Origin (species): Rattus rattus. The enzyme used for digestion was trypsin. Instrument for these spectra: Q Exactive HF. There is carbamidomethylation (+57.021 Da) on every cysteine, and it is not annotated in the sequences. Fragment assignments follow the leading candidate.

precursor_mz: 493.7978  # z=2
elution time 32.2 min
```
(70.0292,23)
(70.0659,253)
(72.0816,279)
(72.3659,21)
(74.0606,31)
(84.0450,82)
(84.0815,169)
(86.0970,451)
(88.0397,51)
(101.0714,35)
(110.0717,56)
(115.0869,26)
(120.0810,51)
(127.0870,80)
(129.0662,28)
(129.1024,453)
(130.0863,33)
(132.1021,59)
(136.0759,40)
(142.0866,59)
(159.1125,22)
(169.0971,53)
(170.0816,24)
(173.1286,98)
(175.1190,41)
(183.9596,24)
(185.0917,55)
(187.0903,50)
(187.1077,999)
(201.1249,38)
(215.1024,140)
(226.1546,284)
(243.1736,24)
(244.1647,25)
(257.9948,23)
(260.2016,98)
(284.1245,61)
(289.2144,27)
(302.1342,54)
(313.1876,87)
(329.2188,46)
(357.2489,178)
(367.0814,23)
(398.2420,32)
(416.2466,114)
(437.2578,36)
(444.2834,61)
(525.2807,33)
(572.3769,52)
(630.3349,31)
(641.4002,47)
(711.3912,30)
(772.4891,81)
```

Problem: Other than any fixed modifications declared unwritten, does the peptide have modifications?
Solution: No.

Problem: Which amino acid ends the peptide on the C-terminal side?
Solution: The residue is leucine or isoleucine (L/I).

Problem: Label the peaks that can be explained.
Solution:
132.1021	y(1) +L
260.2016	y(2) +K
357.2489	y(3) +P
444.2834	y(4) +S
572.3769	y(5) +K
772.4891	y(7) +SL
215.1024	b(2) +DV
302.1342	b(3) +S
630.3349	b(6) +LKS
243.1736	y(2)-NH3
284.1245	b(3)-H2O
88.0397	a(1)
187.1077	a(2)
173.1286	SL-CO internal
185.0917	SP internal
201.1249	SL internal
226.1546	PK internal
313.1876	KSP internal
329.2188	SLK internal
416.2466	SLKS internal
70.0659	immonium P
72.0816	immonium V
84.0815	immonium K-NH3
86.0970	immonium L/I

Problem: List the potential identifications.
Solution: DVSLKSPKL, 99%

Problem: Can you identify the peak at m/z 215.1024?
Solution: m/z 215.1024 = b(2); the first 2 residues (DV), charge 1+.

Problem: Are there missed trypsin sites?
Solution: Missed sites: 2, after K5 and K8.

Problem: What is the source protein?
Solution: Vitamin K-dependent protein C (Proc, P31394, Rattus norvegicus), residues 453 to 461.